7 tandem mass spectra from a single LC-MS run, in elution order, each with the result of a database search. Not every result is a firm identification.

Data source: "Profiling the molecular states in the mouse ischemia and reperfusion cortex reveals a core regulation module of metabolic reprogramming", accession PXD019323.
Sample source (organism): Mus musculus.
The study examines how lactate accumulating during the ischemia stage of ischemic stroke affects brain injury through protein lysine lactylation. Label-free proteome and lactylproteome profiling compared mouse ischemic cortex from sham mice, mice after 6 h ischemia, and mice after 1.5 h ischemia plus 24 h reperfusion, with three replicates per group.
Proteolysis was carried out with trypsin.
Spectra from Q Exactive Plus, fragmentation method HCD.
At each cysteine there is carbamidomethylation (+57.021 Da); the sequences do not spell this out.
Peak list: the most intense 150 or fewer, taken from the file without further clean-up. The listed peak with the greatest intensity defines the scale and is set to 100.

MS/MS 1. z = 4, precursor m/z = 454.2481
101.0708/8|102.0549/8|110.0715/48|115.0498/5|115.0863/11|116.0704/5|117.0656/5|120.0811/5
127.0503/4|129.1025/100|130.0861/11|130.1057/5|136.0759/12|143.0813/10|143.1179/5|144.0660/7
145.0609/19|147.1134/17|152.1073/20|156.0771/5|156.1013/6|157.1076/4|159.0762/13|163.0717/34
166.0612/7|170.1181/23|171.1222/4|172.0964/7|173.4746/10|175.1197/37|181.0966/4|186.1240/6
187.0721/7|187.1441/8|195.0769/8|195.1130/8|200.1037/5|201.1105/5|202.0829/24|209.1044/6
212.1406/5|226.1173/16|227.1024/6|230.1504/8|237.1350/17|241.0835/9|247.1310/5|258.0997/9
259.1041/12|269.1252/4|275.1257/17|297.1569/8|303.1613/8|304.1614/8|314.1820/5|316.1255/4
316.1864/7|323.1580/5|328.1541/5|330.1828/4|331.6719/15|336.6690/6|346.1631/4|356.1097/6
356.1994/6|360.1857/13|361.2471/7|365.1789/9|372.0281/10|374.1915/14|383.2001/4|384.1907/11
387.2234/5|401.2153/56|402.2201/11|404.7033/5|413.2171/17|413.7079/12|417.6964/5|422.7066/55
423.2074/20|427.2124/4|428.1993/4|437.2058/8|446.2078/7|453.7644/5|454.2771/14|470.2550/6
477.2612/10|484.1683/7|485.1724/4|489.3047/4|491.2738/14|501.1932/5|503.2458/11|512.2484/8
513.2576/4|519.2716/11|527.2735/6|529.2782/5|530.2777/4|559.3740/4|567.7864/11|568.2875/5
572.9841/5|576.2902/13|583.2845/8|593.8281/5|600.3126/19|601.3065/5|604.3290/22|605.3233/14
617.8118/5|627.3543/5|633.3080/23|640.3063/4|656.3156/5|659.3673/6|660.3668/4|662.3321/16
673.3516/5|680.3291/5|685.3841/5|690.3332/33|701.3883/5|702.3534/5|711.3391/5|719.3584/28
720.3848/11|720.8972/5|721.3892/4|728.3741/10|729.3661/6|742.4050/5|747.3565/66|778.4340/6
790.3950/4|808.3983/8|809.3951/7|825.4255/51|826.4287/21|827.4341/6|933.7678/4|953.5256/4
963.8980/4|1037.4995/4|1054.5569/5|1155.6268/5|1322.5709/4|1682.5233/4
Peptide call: VHHAK(+86.04)TTKPQAQPER
Chance of being right: 85%
Not ruled out: anything else 15%
Mods: hydroxyisobutyrylation on K5 | Calculated mass: 1812.9595 Da | Backbone bonds with an ion: 12 of 14 | Taxon: Mus musculus
Peak assignments:
- 101.0708: imm(Q)
- 102.0549: imm(E)
- 110.0715: imm(H)
- 157.1076: y1-H2O
- 175.1197: y1
- 201.1105: y3++
- 237.1350: b2
- 297.1569: internal PQA
- 330.1828: b5++
- 346.1631: internal HHA
- 374.1915: b3
- 383.2001: y3-H2O
- 384.1907: y3-NH3
- 387.2234: internal AK(+86.04)T
- 401.2153: y3
- 402.2201: y3 M+1
- 404.7033: y7-NH3++
- 413.2171: y7++
- 477.2612: y8++
- 512.2484: y4-NH3
- 519.2716: y9-NH3++
- 529.2782: y4
- 583.2845: y5-NH3
- 600.3126: y5
- 659.3673: b5
- 660.3668: b5 M+1
- 685.3841: y11++
- 711.3391: y6-NH3
- 720.8972: y12++
- 728.3741: y6
- 742.4050: b6-H2O
- 808.3983: y7-NH3
- 809.3951: y7-NH3 M+1
- 825.4255: y7
- 826.4287: y7 M+1
- 827.4341: y7 M+2
- 953.5256: y8
- 1054.5569: y9
- 1155.6268: y10

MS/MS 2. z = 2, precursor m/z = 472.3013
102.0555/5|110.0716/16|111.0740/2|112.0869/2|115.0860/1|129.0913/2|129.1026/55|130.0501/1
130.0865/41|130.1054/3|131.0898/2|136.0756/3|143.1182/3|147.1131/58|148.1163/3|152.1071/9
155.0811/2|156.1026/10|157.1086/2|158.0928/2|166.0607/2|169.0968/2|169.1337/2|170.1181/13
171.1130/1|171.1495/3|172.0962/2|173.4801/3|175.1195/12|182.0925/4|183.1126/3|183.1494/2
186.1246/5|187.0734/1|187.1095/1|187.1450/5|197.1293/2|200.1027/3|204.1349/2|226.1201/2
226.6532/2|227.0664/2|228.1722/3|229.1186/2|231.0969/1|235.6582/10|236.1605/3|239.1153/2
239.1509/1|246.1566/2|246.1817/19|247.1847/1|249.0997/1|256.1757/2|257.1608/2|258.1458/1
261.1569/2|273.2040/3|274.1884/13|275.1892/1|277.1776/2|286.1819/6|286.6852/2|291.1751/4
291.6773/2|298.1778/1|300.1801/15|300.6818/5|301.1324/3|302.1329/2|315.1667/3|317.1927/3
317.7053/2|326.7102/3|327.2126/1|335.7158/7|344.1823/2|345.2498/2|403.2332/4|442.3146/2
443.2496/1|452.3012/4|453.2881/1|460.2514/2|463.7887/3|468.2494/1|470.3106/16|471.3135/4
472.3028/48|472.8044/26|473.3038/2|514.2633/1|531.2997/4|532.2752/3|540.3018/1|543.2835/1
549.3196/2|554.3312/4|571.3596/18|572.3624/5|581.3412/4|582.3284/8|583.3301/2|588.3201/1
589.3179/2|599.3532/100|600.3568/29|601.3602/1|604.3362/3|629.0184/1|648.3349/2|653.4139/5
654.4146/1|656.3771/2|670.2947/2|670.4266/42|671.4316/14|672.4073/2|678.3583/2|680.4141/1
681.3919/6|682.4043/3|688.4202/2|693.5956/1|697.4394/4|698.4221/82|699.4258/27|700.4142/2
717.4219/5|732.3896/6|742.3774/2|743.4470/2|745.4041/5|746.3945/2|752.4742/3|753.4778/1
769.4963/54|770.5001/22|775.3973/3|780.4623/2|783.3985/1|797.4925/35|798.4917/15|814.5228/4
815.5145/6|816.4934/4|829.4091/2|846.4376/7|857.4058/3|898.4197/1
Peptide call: RVK(+86.04)EVVK
Chance of being right: 90%
Mods: hydroxyisobutyrylation on K3 | Calculated mass: 942.5862 Da | Backbone bonds with an ion: 5 of 6 | Taxon: Mus musculus
Peak assignments:
- 102.0555: imm(E)
- 112.0869: imm(R-NH3)
- 129.1026: y1-H2O
- 130.0865: y1-NH3
- 130.1054: y1-H2O M+1
- 131.0898: y1-NH3 M+1
- 147.1131: y1
- 148.1163: y1 M+1
- 228.1722: y2-H2O
- 229.1186: internal EV
- 239.1509: b2-NH3
- 246.1817: y2
- 247.1847: y2 M+1
- 256.1757: b2
- 291.1751: b4-H2O++
- 291.6773: b4-H2O++ M+1
- 300.1801: b4++
- 300.6818: b4++ M+1
- 344.1823: internal K(+86.04)E
- 345.2498: y3
- 442.3146: a3
- 443.2496: internal VK(+86.04)E
- 452.3012: b3-H2O
- 453.2881: b3-NH3
- 463.7887: p-NH3++
- 470.3106: b3
- 471.3135: b3 M+1
- 472.3028: p++
- 472.8044: p++ M+1
- 473.3038: p++ M+2
- 571.3596: a4
- 572.3624: a4 M+1
- 581.3412: b4-H2O
- 582.3284: b4-NH3
- 583.3301: b4-NH3 M+1
- 599.3532: b4
- 600.3568: b4 M+1
- 601.3602: b4 M+2
- 670.4266: a5
- 671.4316: a5 M+1
- 680.4141: b5-H2O
- 681.3919: b5-NH3
- 688.4202: y5
- 698.4221: b5
- 699.4258: b5 M+1
- 769.4963: a6
- 770.5001: a6 M+1
- 780.4623: b6-NH3
- 797.4925: b6
- 798.4917: b6 M+1

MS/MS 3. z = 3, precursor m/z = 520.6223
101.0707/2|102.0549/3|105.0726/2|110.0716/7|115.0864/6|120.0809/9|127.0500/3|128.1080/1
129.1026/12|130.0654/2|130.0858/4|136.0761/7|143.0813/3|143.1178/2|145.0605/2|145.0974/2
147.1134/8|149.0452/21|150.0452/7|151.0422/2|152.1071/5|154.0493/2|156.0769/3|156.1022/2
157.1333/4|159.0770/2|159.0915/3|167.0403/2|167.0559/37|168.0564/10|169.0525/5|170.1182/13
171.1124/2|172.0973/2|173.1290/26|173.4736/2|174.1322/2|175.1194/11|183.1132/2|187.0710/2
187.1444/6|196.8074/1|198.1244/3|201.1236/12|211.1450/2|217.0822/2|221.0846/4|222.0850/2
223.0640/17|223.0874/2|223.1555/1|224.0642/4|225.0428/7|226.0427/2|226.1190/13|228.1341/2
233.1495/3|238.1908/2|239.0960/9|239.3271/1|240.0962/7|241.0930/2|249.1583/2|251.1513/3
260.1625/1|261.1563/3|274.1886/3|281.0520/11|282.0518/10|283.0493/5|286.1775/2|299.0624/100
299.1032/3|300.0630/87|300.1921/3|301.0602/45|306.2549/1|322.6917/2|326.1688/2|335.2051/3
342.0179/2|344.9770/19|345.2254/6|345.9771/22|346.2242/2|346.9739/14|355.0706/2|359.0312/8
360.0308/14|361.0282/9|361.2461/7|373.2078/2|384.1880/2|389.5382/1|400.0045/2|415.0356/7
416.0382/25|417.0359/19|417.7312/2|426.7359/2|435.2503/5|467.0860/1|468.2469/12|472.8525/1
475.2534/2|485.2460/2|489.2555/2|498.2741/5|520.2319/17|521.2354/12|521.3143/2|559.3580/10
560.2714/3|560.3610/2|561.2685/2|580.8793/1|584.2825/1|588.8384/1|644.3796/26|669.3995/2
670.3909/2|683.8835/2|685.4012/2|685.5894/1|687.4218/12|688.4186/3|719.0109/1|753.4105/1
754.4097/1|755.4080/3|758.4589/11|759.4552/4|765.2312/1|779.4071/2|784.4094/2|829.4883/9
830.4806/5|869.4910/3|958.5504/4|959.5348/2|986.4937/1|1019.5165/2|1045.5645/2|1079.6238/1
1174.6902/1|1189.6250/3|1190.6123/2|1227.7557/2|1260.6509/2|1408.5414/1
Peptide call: TVVAGSSEAAQK(+86.04)AVR
Chance of being right: 40%
Not ruled out: anything else 60%
Peak assignments:
- 101.0707: imm(Q)
- 102.0549: imm(E)
- 173.1290: a2
- 174.1322: a2 M+1
- 175.1194: y1
- 183.1132: b2-H2O
- 201.1236: b2
- 274.1886: y2
- 300.1921: b3
- 345.2254: y3
- 559.3580: y4
- 560.3610: y4 M+1
- 670.3909: y5-NH3
- 687.4218: y5
- 688.4186: y5 M+1
- 758.4589: y6
- 829.4883: y7
- 1045.5645: y9
- 1189.6250: y11
- 1260.6509: y12

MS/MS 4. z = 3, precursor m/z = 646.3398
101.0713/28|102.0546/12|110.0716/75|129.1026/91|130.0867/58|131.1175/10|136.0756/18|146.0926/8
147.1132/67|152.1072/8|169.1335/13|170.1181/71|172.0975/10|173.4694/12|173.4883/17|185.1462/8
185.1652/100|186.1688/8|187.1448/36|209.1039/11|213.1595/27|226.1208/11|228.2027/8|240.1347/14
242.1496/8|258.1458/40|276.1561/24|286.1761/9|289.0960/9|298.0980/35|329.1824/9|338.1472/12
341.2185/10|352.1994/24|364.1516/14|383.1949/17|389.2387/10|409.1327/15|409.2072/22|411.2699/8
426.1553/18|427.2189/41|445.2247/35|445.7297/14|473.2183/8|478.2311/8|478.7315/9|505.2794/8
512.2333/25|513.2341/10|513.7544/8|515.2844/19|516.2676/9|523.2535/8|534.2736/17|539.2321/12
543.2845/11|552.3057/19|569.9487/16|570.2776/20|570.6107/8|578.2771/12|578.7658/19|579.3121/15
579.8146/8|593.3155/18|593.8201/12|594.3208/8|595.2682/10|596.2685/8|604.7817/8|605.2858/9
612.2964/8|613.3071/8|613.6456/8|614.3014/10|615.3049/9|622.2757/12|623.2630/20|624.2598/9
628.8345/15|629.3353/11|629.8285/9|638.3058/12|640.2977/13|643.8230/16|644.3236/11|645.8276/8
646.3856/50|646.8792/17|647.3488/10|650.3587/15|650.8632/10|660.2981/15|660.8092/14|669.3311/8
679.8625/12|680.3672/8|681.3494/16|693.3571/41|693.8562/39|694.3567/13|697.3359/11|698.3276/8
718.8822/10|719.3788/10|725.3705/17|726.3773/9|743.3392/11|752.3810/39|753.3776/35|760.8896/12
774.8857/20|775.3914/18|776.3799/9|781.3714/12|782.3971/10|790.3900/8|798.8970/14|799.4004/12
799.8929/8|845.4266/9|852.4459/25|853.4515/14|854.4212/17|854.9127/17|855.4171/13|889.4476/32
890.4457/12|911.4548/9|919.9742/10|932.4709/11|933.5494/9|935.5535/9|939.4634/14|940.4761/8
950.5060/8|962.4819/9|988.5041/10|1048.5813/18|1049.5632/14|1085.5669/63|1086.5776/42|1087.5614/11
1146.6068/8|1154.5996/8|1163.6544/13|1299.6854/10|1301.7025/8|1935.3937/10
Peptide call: VLQCHK(+86.04)PVHAEYLEK
Chance of being right: 90%
Mods: hydroxyisobutyrylation on K6 | Calculated mass: 1935.9877 Da | Backbone bonds with an ion: 13 of 14
Peak assignments:
- 101.0713: imm(Q)
- 102.0546: imm(E)
- 110.0716: imm(H)
- 129.1026: y1-H2O
- 130.0867: y1-NH3
- 136.0756: imm(Y)
- 147.1132: y1
- 185.1652: a2
- 186.1688: a2 M+1
- 209.1039: internal HA
- 213.1595: b2
- 242.1496: internal LQ
- 258.1458: y2-H2O
- 276.1561: y2
- 289.0960: internal QC
- 298.0980: internal CH
- 338.1472: internal HAE
- 341.2185: b3
- 352.1994: internal HK(+86.04)
- 364.1516: internal AEY
- 389.2387: y3
- 426.1553: internal QCH
- 445.2247: y7++
- 445.7297: y7++ M+1
- 512.2333: internal CHK(+86.04)
- 513.2341: internal CHK(+86.04) M+1
- 516.2676: b8-NH3++
- 534.2736: y9-H2O++
- 543.2845: y9++
- 552.3057: y4
- 593.3155: b9++
- 593.8201: b9++ M+1
- 594.3208: b9++ M+2
- 628.8345: b10++
- 629.3353: b10++ M+1
- 638.3058: b5
- 650.3587: y10++
- 650.8632: y10++ M+1
- 681.3494: y5
- 693.3571: b11++
- 693.8562: b11++ M+1
- 694.3567: b11++ M+2
- 697.3359: internal PVHAEY
- 718.8822: y11++
- 719.3788: y11++ M+1
- 752.3810: y6
- 753.3776: y6 M+1
- 774.8857: b12++
- 775.3914: b12++ M+1
- 790.3900: y12-NH3++
- 798.8970: y12++
- 799.4004: y12++ M+1
- 852.4459: b6
- 853.4515: b6 M+1
- 854.4212: y13-NH3++
- 889.4476: y7
- 890.4457: y7 M+1
- 932.4709: b7-NH3
- 988.5041: y8
- 1048.5813: b8
- 1085.5669: y9
- 1086.5776: y9 M+1
- 1299.6854: y10

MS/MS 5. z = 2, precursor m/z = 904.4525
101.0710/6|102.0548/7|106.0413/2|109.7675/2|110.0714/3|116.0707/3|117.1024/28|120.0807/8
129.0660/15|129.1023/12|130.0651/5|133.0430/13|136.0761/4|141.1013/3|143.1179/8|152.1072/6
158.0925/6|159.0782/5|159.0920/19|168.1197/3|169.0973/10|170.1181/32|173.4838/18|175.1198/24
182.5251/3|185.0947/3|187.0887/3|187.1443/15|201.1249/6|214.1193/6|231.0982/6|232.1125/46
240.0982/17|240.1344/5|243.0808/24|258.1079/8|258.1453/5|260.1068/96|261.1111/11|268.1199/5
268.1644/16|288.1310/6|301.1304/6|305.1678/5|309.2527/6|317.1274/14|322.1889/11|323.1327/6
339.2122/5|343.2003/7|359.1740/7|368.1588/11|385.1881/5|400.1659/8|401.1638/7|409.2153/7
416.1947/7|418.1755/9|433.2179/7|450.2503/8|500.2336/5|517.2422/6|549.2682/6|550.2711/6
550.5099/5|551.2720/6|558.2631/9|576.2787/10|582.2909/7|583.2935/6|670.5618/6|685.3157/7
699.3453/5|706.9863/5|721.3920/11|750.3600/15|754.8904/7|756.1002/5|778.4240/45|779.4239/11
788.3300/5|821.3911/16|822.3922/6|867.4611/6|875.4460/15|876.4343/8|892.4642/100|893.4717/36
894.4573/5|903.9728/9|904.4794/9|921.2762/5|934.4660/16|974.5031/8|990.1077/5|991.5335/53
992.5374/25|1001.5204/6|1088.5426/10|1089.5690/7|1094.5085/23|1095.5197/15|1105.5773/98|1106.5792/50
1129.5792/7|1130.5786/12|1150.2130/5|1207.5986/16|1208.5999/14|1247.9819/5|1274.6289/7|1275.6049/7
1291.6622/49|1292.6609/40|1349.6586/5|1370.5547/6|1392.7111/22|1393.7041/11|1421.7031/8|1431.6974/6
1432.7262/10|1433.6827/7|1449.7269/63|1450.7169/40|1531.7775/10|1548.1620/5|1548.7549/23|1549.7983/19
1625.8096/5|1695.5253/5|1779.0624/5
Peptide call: VCVGTWNVNGGK(+86.04)QFR
Chance of being right: 90%
Mods: hydroxyisobutyrylation on K12 | Calculated mass: 1806.8835 Da | Backbone bonds with an ion: 12 of 14 | Taxon: Mus musculus
Peak assignments:
- 101.0710: imm(Q)
- 120.0807: imm(F)
- 133.0430: imm(C(cam))
- 158.0925: y1-NH3
- 159.0782: internal GT
- 159.0920: imm(W)
- 175.1198: y1
- 214.1193: internal NV
- 232.1125: a2
- 240.1344: internal VGT-H2O
- 258.1453: internal VGT
- 260.1068: b2
- 261.1111: b2 M+1
- 301.1304: internal WN
- 317.1274: internal CVG
- 322.1889: y2
- 343.2003: internal K(+86.04)Q
- 359.1740: b3
- 416.1947: b4
- 418.1755: internal CVGT
- 433.2179: y3-NH3
- 450.2503: y3
- 517.2422: b5
- 685.3157: b6-H2O
- 721.3920: y5
- 778.4240: y6
- 779.4239: y6 M+1
- 875.4460: y7-NH3
- 892.4642: y7
- 893.4717: y7 M+1
- 974.5031: y8-NH3
- 991.5335: y8
- 992.5374: y8 M+1
- 1088.5426: y9-NH3
- 1105.5773: y9
- 1106.5792: y9 M+1
- 1274.6289: y10-NH3
- 1291.6622: y10
- 1292.6609: y10 M+1
- 1392.7111: y11
- 1393.7041: y11 M+1
- 1431.6974: y12-H2O
- 1449.7269: y12
- 1531.7775: y13-NH3

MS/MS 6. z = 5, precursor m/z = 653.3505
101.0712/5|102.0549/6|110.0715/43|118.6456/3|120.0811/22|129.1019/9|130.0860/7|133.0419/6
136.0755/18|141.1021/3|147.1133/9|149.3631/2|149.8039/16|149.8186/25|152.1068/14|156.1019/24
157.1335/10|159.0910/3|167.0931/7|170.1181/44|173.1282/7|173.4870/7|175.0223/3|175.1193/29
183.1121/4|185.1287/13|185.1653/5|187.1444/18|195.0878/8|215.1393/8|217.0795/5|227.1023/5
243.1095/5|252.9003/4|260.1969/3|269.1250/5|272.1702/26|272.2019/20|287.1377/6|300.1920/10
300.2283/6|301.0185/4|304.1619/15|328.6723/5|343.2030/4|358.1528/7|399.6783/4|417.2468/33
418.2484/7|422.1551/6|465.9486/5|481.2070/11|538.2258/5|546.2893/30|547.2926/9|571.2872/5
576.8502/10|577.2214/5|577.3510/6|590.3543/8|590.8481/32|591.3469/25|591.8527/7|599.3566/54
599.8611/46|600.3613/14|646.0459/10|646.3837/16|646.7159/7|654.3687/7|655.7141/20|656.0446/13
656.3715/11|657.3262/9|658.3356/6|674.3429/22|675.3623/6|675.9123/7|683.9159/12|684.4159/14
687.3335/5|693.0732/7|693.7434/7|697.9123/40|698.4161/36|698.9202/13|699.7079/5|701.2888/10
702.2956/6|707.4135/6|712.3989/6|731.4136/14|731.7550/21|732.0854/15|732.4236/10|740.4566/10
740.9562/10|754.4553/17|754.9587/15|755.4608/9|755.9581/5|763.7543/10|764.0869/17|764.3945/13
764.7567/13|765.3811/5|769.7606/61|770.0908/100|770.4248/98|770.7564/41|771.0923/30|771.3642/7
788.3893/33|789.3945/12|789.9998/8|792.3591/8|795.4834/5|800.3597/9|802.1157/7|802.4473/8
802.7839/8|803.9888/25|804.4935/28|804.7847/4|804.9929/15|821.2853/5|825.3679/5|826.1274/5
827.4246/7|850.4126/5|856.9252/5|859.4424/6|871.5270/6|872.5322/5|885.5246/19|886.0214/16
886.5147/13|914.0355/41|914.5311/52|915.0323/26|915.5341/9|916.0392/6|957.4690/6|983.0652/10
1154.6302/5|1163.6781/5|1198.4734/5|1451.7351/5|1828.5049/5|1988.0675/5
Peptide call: RLNRPLTLSEK(+86.04)IVYGHLDDPANQEIER
Chance of being right: 85%
Not ruled out: anything else 15%
Mods: hydroxyisobutyrylation on K11 | Calculated mass: 3261.7106 Da | Backbone bonds with an ion: 16 of 26 | Taxon: Mus musculus
Peak assignments:
- 101.0712: imm(Q)
- 102.0549: imm(E)
- 110.0715: imm(H)
- 136.0755: imm(Y)
- 175.1193: y1
- 287.1377: y2-NH3
- 304.1619: y2
- 328.6723: y5-H2O++
- 358.1528: internal YGH
- 417.2468: y3
- 418.2484: y3 M+1
- 481.2070: internal HLDD
- 546.2893: y4
- 547.2926: y4 M+1
- 590.3543: internal K(+86.04)IVY
- 590.8481: b10++
- 591.3469: b10++ M+1
- 591.8527: b10++ M+2
- 657.3262: y5-NH3
- 658.3356: y5-NH3 M+1
- 674.3429: y5
- 693.0732: b17+++
- 697.9123: b11++
- 698.4161: b11++ M+1
- 698.9202: b11++ M+2
- 731.4136: b18+++
- 754.4553: b12++
- 754.9587: b12++ M+1
- 755.4608: b12++ M+2
- 755.9581: b12++ M+3
- 769.7606: b19+++
- 770.0908: b19+++ M+1
- 770.4248: b19+++ M+2
- 770.7564: b19+++ M+3
- 771.3642: y6-NH3
- 788.3893: y6
- 789.3945: y6 M+1
- 795.4834: b13-NH3++
- 802.1157: b20+++
- 802.4473: b20+++ M+1
- 802.7839: b20+++ M+2
- 803.9888: b13++
- 804.4935: b13++ M+1
- 804.9929: b13++ M+2
- 859.4424: y7
- 885.5246: b14++
- 886.0214: b14++ M+1
- 914.0355: b15++
- 914.5311: b15++ M+1
- 915.0323: b15++ M+2
- 915.5341: b15++ M+3
- 1163.6781: b10-NH3

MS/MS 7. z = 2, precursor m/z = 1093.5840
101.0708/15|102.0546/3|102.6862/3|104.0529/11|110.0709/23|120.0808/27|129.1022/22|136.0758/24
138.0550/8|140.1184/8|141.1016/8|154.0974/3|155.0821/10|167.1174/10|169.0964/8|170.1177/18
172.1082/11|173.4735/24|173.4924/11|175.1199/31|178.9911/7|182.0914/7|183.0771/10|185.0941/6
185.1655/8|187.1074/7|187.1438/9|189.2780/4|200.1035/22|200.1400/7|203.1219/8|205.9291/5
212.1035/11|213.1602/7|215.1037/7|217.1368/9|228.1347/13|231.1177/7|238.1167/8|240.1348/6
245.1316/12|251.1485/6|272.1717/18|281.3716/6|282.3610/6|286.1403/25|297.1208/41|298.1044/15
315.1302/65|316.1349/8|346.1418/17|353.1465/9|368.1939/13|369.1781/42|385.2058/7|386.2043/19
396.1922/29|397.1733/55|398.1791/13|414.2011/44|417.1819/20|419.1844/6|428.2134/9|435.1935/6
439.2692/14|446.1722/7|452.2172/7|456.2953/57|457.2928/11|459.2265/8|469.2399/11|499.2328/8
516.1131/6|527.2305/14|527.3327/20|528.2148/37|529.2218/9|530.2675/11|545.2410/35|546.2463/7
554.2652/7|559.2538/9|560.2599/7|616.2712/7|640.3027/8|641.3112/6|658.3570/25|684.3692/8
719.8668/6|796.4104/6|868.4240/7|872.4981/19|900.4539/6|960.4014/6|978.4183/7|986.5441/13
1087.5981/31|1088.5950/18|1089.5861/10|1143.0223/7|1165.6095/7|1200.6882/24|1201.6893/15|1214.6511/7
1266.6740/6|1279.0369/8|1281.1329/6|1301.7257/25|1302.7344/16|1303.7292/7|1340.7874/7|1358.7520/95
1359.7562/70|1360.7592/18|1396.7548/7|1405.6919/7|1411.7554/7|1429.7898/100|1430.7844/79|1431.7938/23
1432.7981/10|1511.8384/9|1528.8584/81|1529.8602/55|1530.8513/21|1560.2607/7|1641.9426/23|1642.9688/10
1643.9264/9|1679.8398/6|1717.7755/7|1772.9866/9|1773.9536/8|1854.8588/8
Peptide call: QADVMIVAGTLTNK(+86.04)MAPALR
Chance of being right: 90%
Mods: hydroxyisobutyrylation on K14 | Calculated mass: 2185.1599 Da | Backbone bonds with an ion: 15 of 19 | Taxon: Mus musculus
Peak assignments:
- 101.0708: a1
- 104.0529: imm(M)
- 141.1016: internal AP-CO
- 169.0964: internal AP
- 172.1082: a2
- 175.1199: y1
- 182.0914: b2-H2O
- 183.0771: b2-NH3
- 185.1655: internal IV-CO
- 187.1074: internal DV-CO
- 200.1035: b2
- 203.1219: internal VM-CO
- 213.1602: internal IV
- 215.1037: internal DV
- 217.1368: internal MI-CO
- 228.1347: internal VAG
- 231.1177: internal VM
- 240.1348: internal APA
- 245.1316: internal MI
- 286.1403: internal ADV
- 297.1208: b3-H2O
- 298.1044: b3-NH3
- 315.1302: b3
- 316.1349: b3 M+1
- 346.1418: internal DVM
- 386.2043: a4
- 396.1922: b4-H2O
- 397.1733: b4-NH3
- 398.1791: b4-NH3 M+1
- 414.2011: b4
- 417.1819: internal ADVM
- 439.2692: y4-NH3
- 456.2953: y4
- 459.2265: internal DVMI
- 527.2305: b5-H2O
- 527.3327: y5
- 528.2148: b5-NH3
- 529.2218: b5-NH3 M+1
- 545.2410: b5
- 546.2463: b5 M+1
- 868.4240: b9-NH3
- 872.4981: y7
- 986.5441: y8
- 1087.5981: y9
- 1088.5950: y9 M+1
- 1200.6882: y10
- 1201.6893: y10 M+1
- 1301.7257: y11
- 1302.7344: y11 M+1
- 1303.7292: y11 M+2
- 1358.7520: y12
- 1359.7562: y12 M+1
- 1360.7592: y12 M+2
- 1429.7898: y13
- 1430.7844: y13 M+1
- 1431.7938: y13 M+2
- 1432.7981: y13 M+3
- 1511.8384: y14-NH3
- 1528.8584: y14
- 1529.8602: y14 M+1
- 1530.8513: y14 M+2
- 1641.9426: y15
- 1772.9866: y16